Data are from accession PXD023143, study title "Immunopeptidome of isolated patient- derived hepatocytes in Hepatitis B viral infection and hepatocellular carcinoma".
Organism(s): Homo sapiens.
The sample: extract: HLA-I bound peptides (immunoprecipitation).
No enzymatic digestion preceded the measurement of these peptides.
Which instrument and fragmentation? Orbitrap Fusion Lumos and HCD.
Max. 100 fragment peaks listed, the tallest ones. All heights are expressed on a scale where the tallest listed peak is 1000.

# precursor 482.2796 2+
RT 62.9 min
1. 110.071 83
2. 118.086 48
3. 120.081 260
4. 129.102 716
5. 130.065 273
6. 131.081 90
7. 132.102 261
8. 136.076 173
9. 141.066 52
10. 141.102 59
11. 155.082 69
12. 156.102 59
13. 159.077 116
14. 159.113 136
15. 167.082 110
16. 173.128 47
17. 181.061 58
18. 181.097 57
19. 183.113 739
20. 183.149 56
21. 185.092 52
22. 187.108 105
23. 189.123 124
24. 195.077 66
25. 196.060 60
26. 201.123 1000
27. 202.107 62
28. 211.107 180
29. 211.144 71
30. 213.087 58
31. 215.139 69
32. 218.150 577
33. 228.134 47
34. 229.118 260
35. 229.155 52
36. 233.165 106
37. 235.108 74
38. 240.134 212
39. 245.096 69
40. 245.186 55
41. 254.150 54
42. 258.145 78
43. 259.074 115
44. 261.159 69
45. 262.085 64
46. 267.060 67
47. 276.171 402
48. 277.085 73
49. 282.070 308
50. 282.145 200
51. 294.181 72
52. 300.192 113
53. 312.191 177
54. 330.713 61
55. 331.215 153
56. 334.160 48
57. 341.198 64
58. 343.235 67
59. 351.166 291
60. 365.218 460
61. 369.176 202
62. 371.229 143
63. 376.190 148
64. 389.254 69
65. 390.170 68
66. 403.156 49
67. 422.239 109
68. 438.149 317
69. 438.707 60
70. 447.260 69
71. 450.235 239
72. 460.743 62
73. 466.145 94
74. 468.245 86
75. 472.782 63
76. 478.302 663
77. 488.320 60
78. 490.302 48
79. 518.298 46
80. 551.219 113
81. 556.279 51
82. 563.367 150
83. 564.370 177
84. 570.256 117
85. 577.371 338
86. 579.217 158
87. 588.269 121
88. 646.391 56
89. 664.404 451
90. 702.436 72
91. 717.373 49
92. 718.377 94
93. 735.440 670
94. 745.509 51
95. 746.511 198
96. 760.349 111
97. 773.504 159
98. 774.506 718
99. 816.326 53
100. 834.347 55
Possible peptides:
* EVASVLFKA, probability 99%
Modified residues: none
Elemental formula: C45H74N10O13
Calculated monoisotopic mass: 962.5437 Da
Precursor error: +1.0 ppm
Protein: Ankyrin repeat family A protein 2 (ANKRA2, Q9H9E1)
Residues whose order the peaks leave open: E1-V2, K8-A9
Matched peaks: 120.081: imm(F); 201.123: a2; 211.107: b2-H2O; 218.150: y2; 229.118: b2; 240.134: VAS-H2O internal; 258.145: VAS internal; 282.145: b3-H2O; 300.192: SVL internal; 365.218: y3; 369.176: b4-H2O; 371.229: ASVL internal; 389.254: LFK internal; 447.260: SVLF internal; 468.245: b5-H2O; 478.302: y4; 488.320: VLFK internal; 577.371: y5; 646.391: y6-H2O; 664.404: y6; 735.440: y7